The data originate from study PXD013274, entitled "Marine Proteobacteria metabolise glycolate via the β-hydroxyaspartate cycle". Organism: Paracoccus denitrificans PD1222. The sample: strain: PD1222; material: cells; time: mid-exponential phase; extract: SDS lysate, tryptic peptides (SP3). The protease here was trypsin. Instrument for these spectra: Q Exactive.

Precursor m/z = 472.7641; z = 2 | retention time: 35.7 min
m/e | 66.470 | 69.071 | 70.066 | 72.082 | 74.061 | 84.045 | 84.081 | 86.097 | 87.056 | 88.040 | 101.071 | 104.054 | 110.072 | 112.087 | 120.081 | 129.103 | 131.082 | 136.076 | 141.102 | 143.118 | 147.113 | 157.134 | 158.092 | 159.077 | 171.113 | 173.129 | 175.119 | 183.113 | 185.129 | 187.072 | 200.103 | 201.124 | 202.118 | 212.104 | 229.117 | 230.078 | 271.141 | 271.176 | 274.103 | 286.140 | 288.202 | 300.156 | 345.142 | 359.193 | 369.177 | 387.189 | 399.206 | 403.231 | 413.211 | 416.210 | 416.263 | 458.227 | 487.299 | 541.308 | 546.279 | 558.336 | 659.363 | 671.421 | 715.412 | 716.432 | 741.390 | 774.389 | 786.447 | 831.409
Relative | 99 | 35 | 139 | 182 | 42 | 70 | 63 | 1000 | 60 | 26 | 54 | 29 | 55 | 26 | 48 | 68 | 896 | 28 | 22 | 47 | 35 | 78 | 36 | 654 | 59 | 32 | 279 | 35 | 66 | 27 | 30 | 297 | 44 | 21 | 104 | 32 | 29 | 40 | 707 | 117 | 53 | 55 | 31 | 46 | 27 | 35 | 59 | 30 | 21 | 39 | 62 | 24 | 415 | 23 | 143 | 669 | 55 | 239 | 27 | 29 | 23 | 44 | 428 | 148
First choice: SADLAAQLR (prob. 99%)
Backbone bonds with an ion: 7 of 8
Organism: Paracoccus denitrificans
Measured neutral mass: 943.514 Da
What each peak is: 175.119 = y1, 288.202 = y2, 416.263 = y3, 487.299 = y4, 558.336 = y5, 671.421 = y6, 786.447 = y7, 159.077 = b2, 274.103 = b3, 387.189 = b4, 458.227 = b5, 158.092 = y1-17, 271.176 = y2-17, 541.308 = y5-17, 369.177 = b4-18, 131.082 = a2, 359.193 = a4, 157.134 = int. LA-28, 185.129 = int. LA, 187.072 = int. AD, 200.103 = int. AQ, 201.124 = int. DL-28, 229.117 = int. DL, 271.141 = int. AAQ, 300.156 = int. ADL, 84.045 = Q-17 immonium, 86.097 = L/I immonium, 88.040 = D immonium, 101.071 = Q immonium, 112.087 = R-17 immonium